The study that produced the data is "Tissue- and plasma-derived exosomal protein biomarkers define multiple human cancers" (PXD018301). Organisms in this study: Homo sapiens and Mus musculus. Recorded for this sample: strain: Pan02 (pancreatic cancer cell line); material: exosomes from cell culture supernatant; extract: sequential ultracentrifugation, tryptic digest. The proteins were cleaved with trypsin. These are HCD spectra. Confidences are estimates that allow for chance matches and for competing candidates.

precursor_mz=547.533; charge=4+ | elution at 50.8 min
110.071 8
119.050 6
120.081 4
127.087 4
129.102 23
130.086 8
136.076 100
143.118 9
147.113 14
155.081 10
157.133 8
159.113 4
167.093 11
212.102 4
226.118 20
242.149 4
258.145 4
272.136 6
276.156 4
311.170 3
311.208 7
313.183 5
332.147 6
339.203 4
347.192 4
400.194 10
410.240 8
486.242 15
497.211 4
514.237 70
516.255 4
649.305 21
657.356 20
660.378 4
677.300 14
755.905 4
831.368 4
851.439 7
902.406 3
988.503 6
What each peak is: 110.071 is immonium H, 127.087 is internal PG-CO, 129.102 is y1-H2O, 130.086 is y1-NH3, 136.076 is immonium Y, 147.113 is y1, 155.081 is internal PG, 212.102 is internal PN, 226.118 is internal PGA, 242.149 is internal GAI, 258.145 is y2-H2O, 272.136 is b2, 276.156 is y2, 311.170 is internal PNV, 332.147 is internal HH(cam), 339.203 is internal PGAI, 347.192 is y3, 400.194 is b3, 410.240 is internal PGAIA, 486.242 is y8-NH3++, 497.211 is b4-NH3, 514.237 is b4, 649.305 is a5, 657.356 is y6, 677.300 is b5, 755.905 is y14++, 831.368 is b7, 851.439 is y7, 902.406 is b8, 988.503 is y8
Putative IDs: {"RDQNYPGAIAIHH(cam)PNVAEK": "85%"}
Formula: C95H147N31O29
Calculated mass: 2186.0981 Da
Explained intensity: 87%
Cleavages seen: 12 of 18
Source protein: Protease 1 (P15636)
Residues: 342-360
Organism: Achromobacter lyticus
Order taken from the database: R1-D2, P6-G7, I9-I11, P14-V16